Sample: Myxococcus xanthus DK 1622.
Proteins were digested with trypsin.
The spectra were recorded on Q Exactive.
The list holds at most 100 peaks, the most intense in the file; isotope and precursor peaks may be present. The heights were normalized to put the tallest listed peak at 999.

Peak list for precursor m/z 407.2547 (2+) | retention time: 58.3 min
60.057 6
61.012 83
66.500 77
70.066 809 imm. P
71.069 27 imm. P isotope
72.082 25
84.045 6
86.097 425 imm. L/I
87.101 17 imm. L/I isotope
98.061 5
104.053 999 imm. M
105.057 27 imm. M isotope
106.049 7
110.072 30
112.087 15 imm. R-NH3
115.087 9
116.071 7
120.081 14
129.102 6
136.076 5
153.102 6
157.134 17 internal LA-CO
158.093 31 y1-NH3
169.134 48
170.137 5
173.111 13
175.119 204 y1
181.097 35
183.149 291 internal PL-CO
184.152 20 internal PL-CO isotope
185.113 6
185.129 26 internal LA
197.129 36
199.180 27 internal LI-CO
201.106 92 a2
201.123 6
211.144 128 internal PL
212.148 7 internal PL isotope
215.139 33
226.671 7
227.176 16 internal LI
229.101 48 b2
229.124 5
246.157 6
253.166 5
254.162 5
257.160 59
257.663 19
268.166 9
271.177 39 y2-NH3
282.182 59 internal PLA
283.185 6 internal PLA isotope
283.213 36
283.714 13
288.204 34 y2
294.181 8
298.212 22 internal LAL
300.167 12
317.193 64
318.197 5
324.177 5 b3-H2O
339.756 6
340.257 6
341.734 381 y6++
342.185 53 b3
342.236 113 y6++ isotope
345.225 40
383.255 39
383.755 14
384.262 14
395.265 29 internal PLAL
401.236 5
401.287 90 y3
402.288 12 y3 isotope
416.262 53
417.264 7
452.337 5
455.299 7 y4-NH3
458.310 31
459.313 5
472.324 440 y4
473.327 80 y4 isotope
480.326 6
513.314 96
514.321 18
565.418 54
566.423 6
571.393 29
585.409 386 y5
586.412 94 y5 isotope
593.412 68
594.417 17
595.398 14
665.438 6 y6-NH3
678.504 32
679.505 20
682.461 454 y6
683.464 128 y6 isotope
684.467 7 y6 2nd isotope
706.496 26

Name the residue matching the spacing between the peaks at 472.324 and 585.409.
The match is leucine or isoleucine (L/I): gap 113.085, residue mass 113.084.

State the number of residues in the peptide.
It has 7 residues.

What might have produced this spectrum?
MPLALIR
Posterior probability: 99%

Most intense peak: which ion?
At m/z 104.053: imm. M, corresponding to the immonium ion of methionine.

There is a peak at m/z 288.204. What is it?
Identity of m/z 288.204: y2 - the last 2 residues (IR), charge 1+.

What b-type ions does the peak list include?
b2 and b3.

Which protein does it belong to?
Fumarate hydratase class II (fumC, P95331), residues 42 to 48.